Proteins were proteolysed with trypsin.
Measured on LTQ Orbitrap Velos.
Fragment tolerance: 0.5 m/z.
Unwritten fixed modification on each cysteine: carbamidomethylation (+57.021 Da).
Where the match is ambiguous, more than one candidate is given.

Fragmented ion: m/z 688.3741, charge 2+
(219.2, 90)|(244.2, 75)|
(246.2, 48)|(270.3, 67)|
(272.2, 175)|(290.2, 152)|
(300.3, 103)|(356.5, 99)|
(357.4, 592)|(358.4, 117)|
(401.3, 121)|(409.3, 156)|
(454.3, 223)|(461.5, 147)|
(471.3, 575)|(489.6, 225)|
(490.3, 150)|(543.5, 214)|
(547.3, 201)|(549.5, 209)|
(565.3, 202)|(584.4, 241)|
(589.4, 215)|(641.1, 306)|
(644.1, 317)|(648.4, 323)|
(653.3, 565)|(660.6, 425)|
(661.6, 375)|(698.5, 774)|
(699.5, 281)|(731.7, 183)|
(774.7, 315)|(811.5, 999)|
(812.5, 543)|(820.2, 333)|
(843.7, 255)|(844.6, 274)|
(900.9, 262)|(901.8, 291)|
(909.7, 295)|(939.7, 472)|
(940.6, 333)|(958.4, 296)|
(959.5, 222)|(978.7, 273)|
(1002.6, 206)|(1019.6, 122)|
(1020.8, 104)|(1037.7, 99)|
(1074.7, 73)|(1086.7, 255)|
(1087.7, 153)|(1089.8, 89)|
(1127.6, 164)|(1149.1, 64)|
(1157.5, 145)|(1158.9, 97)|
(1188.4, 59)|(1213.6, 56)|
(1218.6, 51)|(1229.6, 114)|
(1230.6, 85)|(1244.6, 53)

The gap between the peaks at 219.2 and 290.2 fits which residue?
The separation is 71.0, consistent with alanine (A) at residue mass 71.0.

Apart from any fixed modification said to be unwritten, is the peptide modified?
Modifications to report: none.

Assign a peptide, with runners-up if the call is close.
MSAFQINLNPLK [0.99]

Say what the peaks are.
811.5 -> y7 | 698.5 -> y6 | 357.4 -> y3 | 471.3 -> y4 | 812.5 -> y7 isotope | 939.7 -> y8 | 940.6 -> y8 isotope | 699.5 -> y6 isotope | 1086.7 -> y9 | 584.4 -> y5 | 454.3 -> y4-NH3 | 1002.6 -> b9-NH3 | 565.3 -> b5 | 547.3 -> b5-H2O | 272.2 -> b3-H2O | 409.3 -> a4 | 1087.7 -> y9 isotope | 290.2 -> b3 | 1019.6 -> b9 | 358.4 -> y3 isotope | 1229.6 -> b11 | 219.2 -> b2 | 1230.6 -> b11 isotope | 1244.6 -> y11

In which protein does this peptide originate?
Synaptophysin-like protein 1 (Sypl1, O09117), residues 19 to 30.

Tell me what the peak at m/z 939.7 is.
m/z 939.7: y8, the last 8 residues (QINLNPLK), charge 1+.

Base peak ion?
The ion at m/z 811.5 is y7, corresponding to the last 7 residues (INLNPLK), charge 1+.

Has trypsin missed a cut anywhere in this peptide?
None.